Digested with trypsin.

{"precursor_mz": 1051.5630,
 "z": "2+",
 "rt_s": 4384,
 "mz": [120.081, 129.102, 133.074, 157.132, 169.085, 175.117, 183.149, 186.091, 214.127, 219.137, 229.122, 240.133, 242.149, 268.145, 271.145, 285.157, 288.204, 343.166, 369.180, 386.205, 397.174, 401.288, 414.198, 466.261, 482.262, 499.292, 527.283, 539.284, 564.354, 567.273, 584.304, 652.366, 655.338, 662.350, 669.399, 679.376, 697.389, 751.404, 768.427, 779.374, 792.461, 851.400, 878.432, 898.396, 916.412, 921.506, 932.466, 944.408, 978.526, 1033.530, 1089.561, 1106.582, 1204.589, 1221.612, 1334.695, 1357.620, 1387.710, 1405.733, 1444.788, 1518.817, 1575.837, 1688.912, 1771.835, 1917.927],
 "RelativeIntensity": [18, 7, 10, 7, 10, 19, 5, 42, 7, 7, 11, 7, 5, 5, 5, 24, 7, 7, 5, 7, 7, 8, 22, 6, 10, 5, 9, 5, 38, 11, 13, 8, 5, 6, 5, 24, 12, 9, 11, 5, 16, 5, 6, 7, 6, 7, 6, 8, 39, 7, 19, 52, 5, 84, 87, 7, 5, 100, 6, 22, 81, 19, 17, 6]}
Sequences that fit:
  ANVELGLALDQGEIDYLIR [very strong, 99%]
Chemical formula: C93H152N24O31
Precursor mass error: +2.8 ppm
Matched intensity: 73%
Backbone bonds with an ion: 16 of 18
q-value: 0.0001
Neutral mass: 2101.111 Da
Order taken from the database: A1-V3
Annotated peaks: 1405.733 y12 | 1334.695 y11 | 1221.612 y10 | 1575.837 y14 | 1106.582 y9 | 978.526 y8 | 564.354 y4 | 285.157 b3 | 679.376 y5 | 414.198 b4 | 1518.817 y13 | 1089.561 y9-NH3 | 175.117 y1 | 1688.912 y15 | 792.461 y6 | 584.304 b6 | 697.389 b7 | 768.427 b8 | 567.273 b6-NH3 | 751.404 b8-NH3 | 527.283 b5 | 401.288 y3 | 921.506 y7 | 397.174 b4-NH3 | 288.204 y2 | 386.205 a4 | 662.350 y5-NH3 | 1204.589 y10-NH3 | 242.149 GLA internal | 1387.710 y12-H2O